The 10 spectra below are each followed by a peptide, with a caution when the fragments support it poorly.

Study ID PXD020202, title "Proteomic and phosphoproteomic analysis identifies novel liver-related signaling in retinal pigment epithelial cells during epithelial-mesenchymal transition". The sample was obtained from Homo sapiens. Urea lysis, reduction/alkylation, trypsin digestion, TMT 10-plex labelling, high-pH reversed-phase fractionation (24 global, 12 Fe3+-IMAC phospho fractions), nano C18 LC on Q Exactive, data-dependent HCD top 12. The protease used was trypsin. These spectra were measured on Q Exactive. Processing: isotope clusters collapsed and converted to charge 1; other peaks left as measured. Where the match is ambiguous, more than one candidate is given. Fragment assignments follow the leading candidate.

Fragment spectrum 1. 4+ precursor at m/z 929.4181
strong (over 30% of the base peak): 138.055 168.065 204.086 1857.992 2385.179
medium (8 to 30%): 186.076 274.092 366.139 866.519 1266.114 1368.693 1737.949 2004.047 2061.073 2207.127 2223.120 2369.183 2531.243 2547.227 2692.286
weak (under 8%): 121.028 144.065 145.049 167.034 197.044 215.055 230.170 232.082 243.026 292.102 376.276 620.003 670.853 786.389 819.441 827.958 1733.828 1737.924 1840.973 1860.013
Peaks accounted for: no ion series assigned
Ranking: no reliable match

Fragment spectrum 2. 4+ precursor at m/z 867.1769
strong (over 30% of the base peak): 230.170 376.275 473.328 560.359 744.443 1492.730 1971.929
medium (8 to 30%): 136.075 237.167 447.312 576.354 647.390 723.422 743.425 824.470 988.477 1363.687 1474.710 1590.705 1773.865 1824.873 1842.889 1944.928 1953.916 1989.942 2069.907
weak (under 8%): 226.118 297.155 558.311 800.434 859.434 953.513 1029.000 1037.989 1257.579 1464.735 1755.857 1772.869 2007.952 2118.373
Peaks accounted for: y1 376.275, y5 744.443, whole tag 230.170, y2 447.312, b8 988.477, y3 576.354, y4 647.390, b7 859.434, b11-H3PO4 1257.579, internal PQA 297.155, b4 558.311, b16-H3PO4 2+ 1029.000, internal PK[TMT6plex]ESE 800.434
Ranking: {"[TMT6plex]-AEGAATEEEGT[Phospho]PK[TMT6plex]ESEPQAAAEPAEAK[TMT6plex]": 0.80, "[TMT6plex]-AEGAATEEEGTPK[TMT6plex]ES[Phospho]EPQAAAEPAEAK[TMT6plex]": 0.10}
Same sequence; the site is what is uncertain.

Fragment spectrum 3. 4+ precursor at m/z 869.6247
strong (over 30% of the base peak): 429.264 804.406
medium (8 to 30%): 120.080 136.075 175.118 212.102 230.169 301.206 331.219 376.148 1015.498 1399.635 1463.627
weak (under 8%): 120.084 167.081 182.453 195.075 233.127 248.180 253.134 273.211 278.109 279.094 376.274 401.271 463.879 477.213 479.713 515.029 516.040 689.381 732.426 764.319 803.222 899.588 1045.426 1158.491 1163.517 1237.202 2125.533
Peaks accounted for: b5 804.406, b2 429.264, Imm-F 120.080, y2 331.219, Imm-Y 136.075, b1 301.206, internal PN 212.102, b7 1015.498, whole tag 230.169, y12-CH4SO 1463.627, y1 175.118, internal PYD 376.148, a1 273.211, a2 401.271, b4 689.381, y12 2+ 764.319, internal YD 279.094
Ranking: {"[TMT6plex]-AQPYDPNFYDETYDYGGFTM[Oxidation]M[Oxidation]FDDRR": 0.90}

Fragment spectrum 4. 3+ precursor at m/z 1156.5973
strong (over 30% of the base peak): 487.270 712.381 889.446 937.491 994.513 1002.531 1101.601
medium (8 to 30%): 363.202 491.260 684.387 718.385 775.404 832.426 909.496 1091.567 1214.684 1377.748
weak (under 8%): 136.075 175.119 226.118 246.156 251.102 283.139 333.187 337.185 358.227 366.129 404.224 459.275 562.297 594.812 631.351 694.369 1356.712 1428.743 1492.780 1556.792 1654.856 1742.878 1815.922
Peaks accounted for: b7 994.513, y11 889.446, b4 712.381, y12 1002.531, b6 937.491, y13 1101.601, b2 487.270, y10 832.426, b8 1091.567, y15 1377.748, y14 1214.684, y9 775.404, internal PPPA 363.202, y8 718.385, internal PPPAAG 491.260, a4 684.387, a6 909.496, b1 358.227, y7 631.351, y16 1492.780, b11 1356.712, y1 175.119, b4-H2O 694.369, Imm-Y 136.075, y18 1742.878, internal PQ 226.118, y2 246.156, y3 333.187, internal SYD 366.129, a2 459.275, internal PQG 283.139, internal SY 251.102, y4 404.224, internal PPAA 337.185
Ranking: {"[TMT6plex]-QEPQPQGPPPAAGAVASYDYLVIGGGSGGLASAR": 0.99}

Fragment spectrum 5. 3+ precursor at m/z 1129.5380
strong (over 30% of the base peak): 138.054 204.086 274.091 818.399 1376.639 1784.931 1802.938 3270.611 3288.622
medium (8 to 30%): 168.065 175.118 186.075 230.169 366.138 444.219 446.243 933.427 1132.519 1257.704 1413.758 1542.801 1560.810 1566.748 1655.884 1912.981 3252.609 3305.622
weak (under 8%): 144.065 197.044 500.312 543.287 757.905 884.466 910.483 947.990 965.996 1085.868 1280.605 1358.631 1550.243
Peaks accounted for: y13 1376.639, y8 818.399, b12-H3PO4 1784.931, whole tag 230.169, b7 1257.704, y1 175.118, b10-H3PO4 1542.801, y11 1132.519, b2 446.243, b13-H3PO4 1912.981, y4 444.219, y9 933.427, b9-H3PO4 1413.758, b11-H3PO4 1655.884, b5 2+ 500.312, y13-H2O 1358.631
Ranking: {"[TMT6plex]-SEPVK[TMT6plex]EESS[Phospho]ELEQPFAQDTSSVGPDR": 0.55, "[TMT6plex]-SEPVK[TMT6plex]EES[Phospho]SELEQPFAQDTSSVGPDR": 0.45}
Same sequence; the site is what is uncertain.

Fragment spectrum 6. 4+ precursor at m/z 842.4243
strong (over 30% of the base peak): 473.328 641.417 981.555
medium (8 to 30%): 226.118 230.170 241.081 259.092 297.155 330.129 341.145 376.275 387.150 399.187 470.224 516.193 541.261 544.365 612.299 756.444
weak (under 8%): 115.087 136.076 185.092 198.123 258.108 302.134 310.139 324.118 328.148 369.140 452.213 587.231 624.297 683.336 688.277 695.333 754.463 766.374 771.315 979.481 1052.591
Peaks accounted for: y2 473.328, y4 641.417, y7 981.555, internal PQD 341.145, b3 330.129, b2-H2O 241.081, b4 387.150, internal PQ 226.118, b2 259.092, y5 756.444, internal PQA 297.155, b5 516.193, internal APTE 399.187, y1 376.275, whole tag 230.170, internal PTEAAA 541.261, internal PTEAA 470.224, y3 544.365, internal EAG 258.108, b8-H2O 771.315, y8 1052.591, b6 587.231, internal PQAPTE 624.297, b4-H2O 369.140, internal PTE 328.148, internal PQ-CO 198.123, b7 688.277, a3 302.134, internal PTE-H2O 310.139
Ranking: {"[Acetyl]-SEAGEATTTTTTTLPQAPTEAAAAAPQDPAPK[TMT6plex]": 0.90}

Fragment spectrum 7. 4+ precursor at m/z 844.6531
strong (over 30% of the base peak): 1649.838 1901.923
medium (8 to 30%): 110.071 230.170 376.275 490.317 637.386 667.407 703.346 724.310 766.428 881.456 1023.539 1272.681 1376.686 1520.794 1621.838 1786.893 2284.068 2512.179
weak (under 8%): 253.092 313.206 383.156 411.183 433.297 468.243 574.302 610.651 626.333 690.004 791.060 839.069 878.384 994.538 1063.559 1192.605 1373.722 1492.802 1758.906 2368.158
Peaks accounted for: b12 1901.923, b10 1649.838, b16-H3PO4 2284.068, y5 881.456, whole tag 230.170, b7 1272.681, y2 490.317, y3 637.386, y10-H3PO4 1376.686, b11 1786.893, y1 376.275, y4 766.428, b9 1520.794, a10 1621.838, b18-H3PO4 2512.179, Imm-H 110.071, b4 703.346, a9 1492.802, b8 1373.722, internal HD 253.092, b3 574.302, y7-H3PO4 1063.559, y6 994.538, y8-H3PO4 1192.605, a11 1758.906
Ranking: {"[TMT6plex]-SQEEPK[TMT6plex]DTFEHDPSES[Phospho]IDEFNK[TMT6plex]": 0.70, "[TMT6plex]-SQEEPK[TMT6plex]DTFEHDPS[Phospho]ESIDEFNK[TMT6plex]": 0.25}
Same sequence; the site is what is uncertain.

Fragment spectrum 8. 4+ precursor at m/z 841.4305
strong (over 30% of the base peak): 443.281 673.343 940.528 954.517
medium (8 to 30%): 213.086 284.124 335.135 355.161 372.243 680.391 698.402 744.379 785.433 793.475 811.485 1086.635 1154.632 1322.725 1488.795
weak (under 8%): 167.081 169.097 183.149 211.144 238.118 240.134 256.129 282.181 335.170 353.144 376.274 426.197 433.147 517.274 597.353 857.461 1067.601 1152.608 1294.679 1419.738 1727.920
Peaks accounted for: y9 954.517, b8 940.528, y6 673.343, b3 443.281, b6 698.402, internal PDA 284.124, b7 811.485, y7 744.379, y15-H3PO4 1488.795, b6-H2O 680.391, y11 1154.632, y13 1322.725, internal PD 213.086, internal PDAA 355.161, b2 372.243, b7-H2O 793.475, internal LP 211.144, y8 857.461, internal AAP 240.134, b5 597.353, internal PGT-H2O 238.118, internal APS[Phospho]P 433.147, internal LP-CO 183.149, internal PDAAA 426.197, b12 1294.679, y18-H3PO4 1727.920, internal AP 169.097, y10 1067.601, internal PGT 256.129, b10 1152.608, internal PLA 282.181
Ranking: {"[TMT6plex]-AAAPGTLEPDAAAATPAAPS[Phospho]PASLPLAPGC[Carbamidomethyl]ALR": 0.95}

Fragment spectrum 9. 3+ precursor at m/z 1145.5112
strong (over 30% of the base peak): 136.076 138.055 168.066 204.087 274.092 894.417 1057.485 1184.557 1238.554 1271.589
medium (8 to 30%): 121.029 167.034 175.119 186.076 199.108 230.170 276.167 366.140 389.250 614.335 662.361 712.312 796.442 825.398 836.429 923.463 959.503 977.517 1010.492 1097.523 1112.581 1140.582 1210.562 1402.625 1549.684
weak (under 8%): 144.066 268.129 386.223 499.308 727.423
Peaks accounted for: y12 1271.589, b8 1238.554, b7-H2O 1057.485, Imm-Y 136.076, b6-H2O 894.417, y11 1184.557, a8 1210.562, y13 1402.625, y10 1097.523, b5 825.398, y9 1010.492, whole tag 230.170, b8-H3PO4 1140.582, b4 712.312, b4-H3PO4 614.335, y8 923.463, b7-H3PO4 977.517, y2 276.167, y14 1549.684, y7 836.429, y1 175.119, y3 389.250, internal PT 199.108, y5 662.361, b2-H3PO4 386.223, b5-H3PO4 727.423, b3-H3PO4 499.308
Ranking: {"[TMT6plex]-S[Phospho]SLDLSYYPTSSSTSFMSSSSSSSSWLTR": 0.50, "[TMT6plex]-SS[Phospho]LDLSYYPTSSSTSFMSSSSSSSSWLTR": 0.50}
Same sequence; the site is what is uncertain.

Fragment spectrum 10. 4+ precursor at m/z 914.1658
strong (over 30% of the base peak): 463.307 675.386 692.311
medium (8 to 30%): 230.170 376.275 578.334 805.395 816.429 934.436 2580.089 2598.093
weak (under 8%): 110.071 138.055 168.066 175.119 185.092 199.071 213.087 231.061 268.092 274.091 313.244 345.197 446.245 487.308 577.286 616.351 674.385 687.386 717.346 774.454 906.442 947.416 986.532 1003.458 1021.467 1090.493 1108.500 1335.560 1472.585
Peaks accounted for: y4 675.386, b4 692.311, y2 463.307, whole tag 230.170, b6 934.436, y3 578.334, b5 805.395, y1 376.275, b19-H3PO4 2598.093, b7 1021.467, b8 1108.500, b3 577.286, internal EEK[TMT6plex] 616.351, y5 774.454, b1 345.197, a6 906.442, b7-H2O 1003.458, internal PD-CO 185.092, b2 446.245, internal PD 213.087, internal EK[TMT6plex] 487.308, internal DD 231.061, b8-H2O 1090.493
Ranking: {"[TMT6plex]-DTMDLESSSS[Phospho]EEEK[TMT6plex]EDDDDALVPDSK[TMT6plex]": 0.55, "[TMT6plex]-DTMDLESSS[Phospho]SEEEK[TMT6plex]EDDDDALVPDSK[TMT6plex]": 0.45}
Same sequence; the site is what is uncertain.